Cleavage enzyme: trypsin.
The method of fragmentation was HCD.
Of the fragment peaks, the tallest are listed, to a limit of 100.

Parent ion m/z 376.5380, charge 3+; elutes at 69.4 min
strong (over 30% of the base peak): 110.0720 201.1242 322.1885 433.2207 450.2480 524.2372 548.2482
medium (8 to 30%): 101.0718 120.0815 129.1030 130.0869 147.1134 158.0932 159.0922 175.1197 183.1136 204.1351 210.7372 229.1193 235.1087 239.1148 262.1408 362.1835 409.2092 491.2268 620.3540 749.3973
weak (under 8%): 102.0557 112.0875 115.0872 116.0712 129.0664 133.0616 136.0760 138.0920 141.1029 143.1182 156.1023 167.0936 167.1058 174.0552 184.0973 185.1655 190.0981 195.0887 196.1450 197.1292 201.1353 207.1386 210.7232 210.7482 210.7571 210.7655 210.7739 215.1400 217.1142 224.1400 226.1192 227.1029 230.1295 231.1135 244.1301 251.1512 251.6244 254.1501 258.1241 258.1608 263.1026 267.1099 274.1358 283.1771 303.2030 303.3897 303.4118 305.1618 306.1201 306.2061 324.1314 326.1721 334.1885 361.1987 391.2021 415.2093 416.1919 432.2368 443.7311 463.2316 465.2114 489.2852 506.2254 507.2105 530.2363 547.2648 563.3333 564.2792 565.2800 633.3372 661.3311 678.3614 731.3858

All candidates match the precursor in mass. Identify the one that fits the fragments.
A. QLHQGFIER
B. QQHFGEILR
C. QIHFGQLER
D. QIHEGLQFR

Option D. Tally of matched b and y ions: 4 for A, 1 for B, 3 for C and 9 for D.

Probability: 99%
Interpreted peaks: 101.0718 [a_1]; 102.0557 [Imm-E]; 110.0720 [Imm-H]; 112.0875 [Imm-R-NH3]; 120.0815 [Imm-F]; 158.0932 [y_1-NH3]; 175.1197 [y_1]; 217.1142 [y_3-NH3(2+)]; 224.1400 [b_2-H2O]; 274.1358 [b_5-H2O(2+)]; 305.1618 [y_2-NH3]; 306.1201 [internal HEG-H2O]; 322.1885 [y_2]; 324.1314 [internal HEG]; 361.1987 [b_3-H2O]; 362.1835 [b_3-NH3]; 432.2368 [y_3-H2O]; 433.2207 [y_3-NH3]; 443.7311 [y_7(2+)]; 450.2480 [y_3]; 491.2268 [b_4-NH3]; 547.2648 [b_5-H2O]; 548.2482 [b_5-NH3]; 563.3333 [y_4]; 565.2800 [b_5]; 620.3540 [y_5]; 661.3311 [b_6-NH3]; 678.3614 [b_6]; 731.3858 [y_6-H2O]; 749.3973 [y_6]